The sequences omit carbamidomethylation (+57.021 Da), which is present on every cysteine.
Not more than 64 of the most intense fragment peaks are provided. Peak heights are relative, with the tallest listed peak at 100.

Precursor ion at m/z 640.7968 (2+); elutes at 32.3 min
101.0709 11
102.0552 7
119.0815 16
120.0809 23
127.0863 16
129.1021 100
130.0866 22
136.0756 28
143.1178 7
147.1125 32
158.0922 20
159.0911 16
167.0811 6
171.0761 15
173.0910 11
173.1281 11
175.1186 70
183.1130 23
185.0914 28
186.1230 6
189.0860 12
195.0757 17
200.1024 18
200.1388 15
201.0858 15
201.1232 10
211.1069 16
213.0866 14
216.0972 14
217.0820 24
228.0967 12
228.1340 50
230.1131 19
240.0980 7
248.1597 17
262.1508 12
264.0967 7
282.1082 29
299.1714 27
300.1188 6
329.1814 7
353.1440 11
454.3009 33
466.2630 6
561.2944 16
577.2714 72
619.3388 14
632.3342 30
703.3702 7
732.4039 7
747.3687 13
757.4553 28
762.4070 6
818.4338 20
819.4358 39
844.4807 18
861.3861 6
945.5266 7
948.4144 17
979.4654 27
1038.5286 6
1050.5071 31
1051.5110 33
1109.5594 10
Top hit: DPSAYWSQQAK [almost certain]
PTMs: none
Elemental formula: C57H81N15O19
Calculated monoisotopic mass: 1279.5833 Da
Precursor error: -3.3 ppm
Bonds covered: 5 of 10
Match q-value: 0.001
Taxon: Phaeodactylum tricornutum
Precursor neutral mass: 1279.579 Da
Order not fixed by the main ion series: D1-P2, A4-Y5, S7-A10
Matched peaks: 101.0709 imm. Q; 129.1021 y1-H2O; 130.0866 y1-NH3; 136.0756 imm. Y; 147.1125 y1; 159.0911 imm. W; 185.0914 a2; 195.0757 b2-H2O; 200.1388 y2-H2O; 201.1232 y2-NH3; 213.0866 b2; 282.1082 b3-H2O; 300.1188 b3; 329.1814 y3-NH3; 353.1440 b4-H2O; 561.2944 y5; 747.3687 y6; 1050.5071 y9-H2O; 1051.5110 y9-H2O isotope

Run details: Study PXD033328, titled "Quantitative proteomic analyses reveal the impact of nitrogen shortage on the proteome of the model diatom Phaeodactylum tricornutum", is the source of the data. This sample is of Phaeodactylum tricornutum origin. The study provides a reference proteome of the model diatom Phaeodactylum tricornutum under nitrogen shortage. Cells were grown for 7 days in triplicate flasks in nitrogen-rich (10N10P) or nitrate-free (00N10P) artificial seawater medium, and proteomes were compared by label-free quantitative proteomics. 20 µg protein stacked in NuPAGE gel, in-gel trypsin digestion, tip-based strong cation exchange into 4 fractions, C18 desalting; nanoLC (Reprosil C18, 140 min gradient) on Q Exactive HF, data-dependent MS/MS. Recorded for this sample: strain: Pt1 CCMP2561; material: cells; time: 7 days. Digestion enzyme: trypsin. Which instrument and fragmentation? Q Exactive HF and HCD.